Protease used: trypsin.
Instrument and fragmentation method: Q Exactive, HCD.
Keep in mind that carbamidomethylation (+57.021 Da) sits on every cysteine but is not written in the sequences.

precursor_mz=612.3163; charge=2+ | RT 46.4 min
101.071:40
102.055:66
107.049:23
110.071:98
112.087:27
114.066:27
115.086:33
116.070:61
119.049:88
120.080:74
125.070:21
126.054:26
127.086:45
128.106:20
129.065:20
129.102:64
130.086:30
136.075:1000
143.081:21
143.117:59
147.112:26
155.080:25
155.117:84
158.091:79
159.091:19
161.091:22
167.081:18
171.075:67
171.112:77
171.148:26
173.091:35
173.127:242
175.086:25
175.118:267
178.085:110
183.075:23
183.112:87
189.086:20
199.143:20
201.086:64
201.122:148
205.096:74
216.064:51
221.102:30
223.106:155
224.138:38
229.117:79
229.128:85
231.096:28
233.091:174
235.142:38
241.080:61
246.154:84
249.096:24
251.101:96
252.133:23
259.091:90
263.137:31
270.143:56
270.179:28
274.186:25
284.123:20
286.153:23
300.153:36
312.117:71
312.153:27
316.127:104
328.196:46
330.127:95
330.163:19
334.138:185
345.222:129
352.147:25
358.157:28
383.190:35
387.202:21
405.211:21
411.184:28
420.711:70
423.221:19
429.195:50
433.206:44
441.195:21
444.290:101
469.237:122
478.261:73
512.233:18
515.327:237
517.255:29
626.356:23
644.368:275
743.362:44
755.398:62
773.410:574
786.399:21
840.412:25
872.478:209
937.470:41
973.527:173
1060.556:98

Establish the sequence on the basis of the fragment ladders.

The precursor has m/z 612.3163 and charge 2+, which gives a neutral mass of 1222.618 Da.

y ladder, read from the C-terminal end, beginning with water plus a proton (19.018):
y1 175.118: +156.100 = R
y2 246.154: +71.036 = A
y3 345.222: +99.068 = V
y4 444.290: +99.068 = V
y5 515.327: +71.037 = A
y6 644.368: +129.041 = E
y7 773.410: +129.042 = E
y8 872.478: +99.068 = V
y9 973.527: +101.049 = T
y10 1060.556: +87.029 = S
Beyond the last y ion, up to the whole peptide (MH+): 163.07 = Y

With a proton (1.007) as the starting point, the b ladder from the N-terminus reads:
b2 251.101: +250.094 = perhaps S + Y (order unknown)
b3 352.147: +101.046 = T

Record: peptide YSTVEEAVVAR, matched; mass 1222.619 Da, calculated.

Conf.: 99%
Matched peaks: imm(E) (102.055), imm(R-NH3) (112.087), imm(Y) (136.075), internal AV-CO (143.117), y(1)-NH3 (158.091), internal ST-CO (161.091), internal ST-H2O (171.075), internal AV (171.112), internal VV-CO (171.148), internal EA-CO (173.091), internal TV-CO (173.127), y(1) (175.118), internal EA-H2O (183.075), internal TV-H2O (183.112), internal ST (189.086), internal VV (199.143), internal EA (201.086), internal TV (201.122), a(2) (223.106), internal VE (229.117), y(2)-NH3 (229.128), internal EE-CO (231.096), b(2)-H2O (233.091), internal EE-H2O (241.080), y(2) (246.154), b(2) (251.101), internal EE (259.091), internal AVV (270.179), internal EAV (300.153), internal EEA-H2O (312.117), internal TVE-H2O (312.153), y(3)-NH3 (328.196), internal EEA (330.127), internal TVE (330.163), b(3)-H2O (334.138), y(3) (345.222), b(3) (352.147), internal VEE (358.157), internal VEEA (429.195), b(4)-H2O (433.206), y(4) (444.290), y(9)-H2O^2 (478.261), y(5) (515.327), y(6)-H2O (626.356), y(6) (644.368), y(7)-H2O (755.398), y(7) (773.410), y(8) (872.478), y(9) (973.527), y(10) (1060.556)